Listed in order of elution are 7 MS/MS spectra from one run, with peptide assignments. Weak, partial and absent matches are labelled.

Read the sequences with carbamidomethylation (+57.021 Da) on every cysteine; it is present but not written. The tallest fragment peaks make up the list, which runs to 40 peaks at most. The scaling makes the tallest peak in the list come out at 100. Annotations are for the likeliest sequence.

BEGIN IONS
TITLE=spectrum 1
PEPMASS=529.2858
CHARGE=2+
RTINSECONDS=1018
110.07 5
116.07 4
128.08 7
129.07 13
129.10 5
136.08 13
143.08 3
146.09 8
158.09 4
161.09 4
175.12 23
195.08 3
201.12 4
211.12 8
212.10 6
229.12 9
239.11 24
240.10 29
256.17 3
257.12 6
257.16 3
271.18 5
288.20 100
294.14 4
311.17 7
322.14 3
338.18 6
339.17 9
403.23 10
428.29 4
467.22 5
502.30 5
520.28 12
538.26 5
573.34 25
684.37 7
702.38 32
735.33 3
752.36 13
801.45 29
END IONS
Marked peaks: 175.12 y1 | 403.23 y3 | 502.30 y4 | 573.34 y5 | 702.38 y6 | 801.45 y7 | 257.12 b2 | 158.09 y1-NH3 | 257.16 y2-NH3 | 684.37 y6-H2O | 239.11 b2-H2O | 240.10 b2-NH3 | 338.18 b3-H2O | 339.17 b3-NH3 | 467.22 b4-H2O | 538.26 b5-H2O | 520.28 p-H2O^2 | 201.12 internal VE-CO | 229.12 internal VE
Rank 1: QQVEAVD[+14.0157]VR
How sure: very low
Other candidates: QQVEAVDVR[+14.0157] [very low]

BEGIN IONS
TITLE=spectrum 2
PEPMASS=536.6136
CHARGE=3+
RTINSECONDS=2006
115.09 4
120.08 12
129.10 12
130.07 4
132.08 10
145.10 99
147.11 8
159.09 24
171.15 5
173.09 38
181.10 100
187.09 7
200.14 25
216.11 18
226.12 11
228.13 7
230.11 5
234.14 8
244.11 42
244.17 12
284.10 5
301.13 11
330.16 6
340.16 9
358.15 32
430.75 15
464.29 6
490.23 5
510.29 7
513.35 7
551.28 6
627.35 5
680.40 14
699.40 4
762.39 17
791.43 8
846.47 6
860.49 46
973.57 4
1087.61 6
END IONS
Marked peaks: 762.39 y7
Rank 1: RPAPSAQHVSGRGMR isolated at M+1
How sure: very low
Other candidates: RPAPSAQ[+0.9840]HVSGRGMR [very low]

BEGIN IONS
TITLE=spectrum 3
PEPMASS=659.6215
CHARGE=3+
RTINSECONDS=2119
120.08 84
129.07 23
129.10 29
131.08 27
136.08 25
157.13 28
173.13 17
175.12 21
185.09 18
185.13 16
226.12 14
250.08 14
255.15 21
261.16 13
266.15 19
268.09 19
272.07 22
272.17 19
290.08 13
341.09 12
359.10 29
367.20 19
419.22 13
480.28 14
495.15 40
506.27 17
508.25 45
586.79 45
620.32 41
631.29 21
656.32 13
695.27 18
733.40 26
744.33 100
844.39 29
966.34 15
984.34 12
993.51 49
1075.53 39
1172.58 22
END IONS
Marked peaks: 175.12 y1 | 272.17 y2 | 506.27 y4 | 620.32 y5 | 733.40 y6 | 993.51 y8 | 631.29 y10^2 | 744.33 y12^2 | 844.39 y14^2 | 290.08 b2 | 984.34 b8 | 255.15 y2-NH3 | 272.07 b2-H2O | 359.10 b3-H2O | 966.34 b8-H2O | 495.15 internal PEMD[+21.9819] | 136.08 Y immonium
Rank 1: ECSIPEMDPYLNAYPR with a sodium ion in place of a proton (+21.982 Da) (unlocalised)
How sure: fairly high

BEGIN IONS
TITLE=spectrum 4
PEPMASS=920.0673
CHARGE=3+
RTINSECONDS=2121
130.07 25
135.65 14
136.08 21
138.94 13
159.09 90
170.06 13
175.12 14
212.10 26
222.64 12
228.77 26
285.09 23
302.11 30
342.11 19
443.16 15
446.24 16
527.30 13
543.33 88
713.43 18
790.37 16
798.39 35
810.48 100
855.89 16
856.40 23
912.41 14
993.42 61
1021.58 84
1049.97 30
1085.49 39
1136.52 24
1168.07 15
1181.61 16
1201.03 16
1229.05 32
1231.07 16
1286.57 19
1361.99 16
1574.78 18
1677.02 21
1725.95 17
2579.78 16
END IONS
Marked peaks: 175.12 y1 | 543.33 y5 | 713.43 y7 | 810.48 y8 | 1021.58 y10 | 1181.61 y11 | 855.89 y16^2 | 993.42 y18^2 | 1049.97 y19^2 | 1085.49 y20^2 | 1229.05 y23^2 | 1286.57 y24^2 | 302.11 b2 | 212.10 internal PN | 136.08 Y immonium | 159.09 W immonium | 856.40 y16^2 13C
Rank 1: WDGETAICDDGATYCPNPGIPLGTR, carrying a sodium ion in place of a proton (+21.982 Da) at an undetermined site
How sure: fairly high

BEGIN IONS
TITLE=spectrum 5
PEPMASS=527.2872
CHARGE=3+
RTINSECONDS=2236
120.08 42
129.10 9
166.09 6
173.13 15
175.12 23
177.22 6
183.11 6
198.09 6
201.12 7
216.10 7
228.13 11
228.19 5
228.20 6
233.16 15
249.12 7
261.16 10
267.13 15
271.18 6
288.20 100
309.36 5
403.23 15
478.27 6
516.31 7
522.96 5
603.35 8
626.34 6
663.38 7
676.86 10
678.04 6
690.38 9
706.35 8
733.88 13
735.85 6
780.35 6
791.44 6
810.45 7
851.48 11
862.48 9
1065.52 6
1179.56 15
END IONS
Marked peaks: none made
Rank 1: not identified

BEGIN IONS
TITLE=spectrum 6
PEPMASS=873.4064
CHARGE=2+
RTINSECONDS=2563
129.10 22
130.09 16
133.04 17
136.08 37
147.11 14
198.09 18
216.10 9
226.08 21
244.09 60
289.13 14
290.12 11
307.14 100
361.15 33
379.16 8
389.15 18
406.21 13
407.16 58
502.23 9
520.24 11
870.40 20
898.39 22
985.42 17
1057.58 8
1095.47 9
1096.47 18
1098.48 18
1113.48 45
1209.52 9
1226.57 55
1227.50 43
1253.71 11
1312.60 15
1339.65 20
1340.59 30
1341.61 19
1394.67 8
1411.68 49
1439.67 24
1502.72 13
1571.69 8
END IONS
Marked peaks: 147.11 y1 | 307.14 y2 | 406.21 y3 | 870.40 y7 | 985.42 y8 | 1113.48 y9 | 1226.57 y10 | 1339.65 y11 | 1502.72 y12 | 244.09 b2 | 407.16 b3 | 520.24 b4 | 1227.50 b10 | 1340.59 b11 | 1439.67 b12 | 129.10 y1-H2O | 130.09 y1-NH3 | 289.13 y2-H2O | 290.12 y2-NH3 | 1095.47 y9-H2O | 1096.47 y9-NH3 | 226.08 b2-H2O | 389.15 b3-H2O | 502.23 b4-H2O | 216.10 a2 | 379.16 a3 | 1312.60 a11 | 1411.68 a12 | 133.04 C(cam) immonium | 136.08 Y immonium
Rank 1: ENYLIQDAEEIVCK with a sodium ion in place of a proton (+21.982 Da); the site is not settled
How sure: fairly high

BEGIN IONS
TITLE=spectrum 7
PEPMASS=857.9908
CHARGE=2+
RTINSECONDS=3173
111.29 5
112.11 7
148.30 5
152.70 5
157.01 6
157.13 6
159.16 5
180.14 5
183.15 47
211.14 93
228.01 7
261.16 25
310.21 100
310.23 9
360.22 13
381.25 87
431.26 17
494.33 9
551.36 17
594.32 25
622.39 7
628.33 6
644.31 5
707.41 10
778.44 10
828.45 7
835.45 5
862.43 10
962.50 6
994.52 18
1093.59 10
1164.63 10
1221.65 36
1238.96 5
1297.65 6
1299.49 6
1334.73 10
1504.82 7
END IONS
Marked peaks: 261.16 y3 | 360.22 y4 | 431.26 y5 | 594.32 y6 | 707.41 y7 | 778.44 y8 | 994.52 y10 | 1093.59 y11 | 1164.63 y12 | 1221.65 y13 | 1334.73 y14 | 211.14 b2 | 310.21 b3 | 381.25 b4 | 494.33 b5 | 551.36 b6 | 622.39 b7 | 183.15 a2
Rank 1: [+26.0157]-ALVALGAVDTALYAVGGK
How sure: fairly high
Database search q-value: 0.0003 | Order not shown by the fragments: A1-L2, D9-T10, G16-K18

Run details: Protein digestion was performed with trypsin. MS/MS acquired on Q Exactive.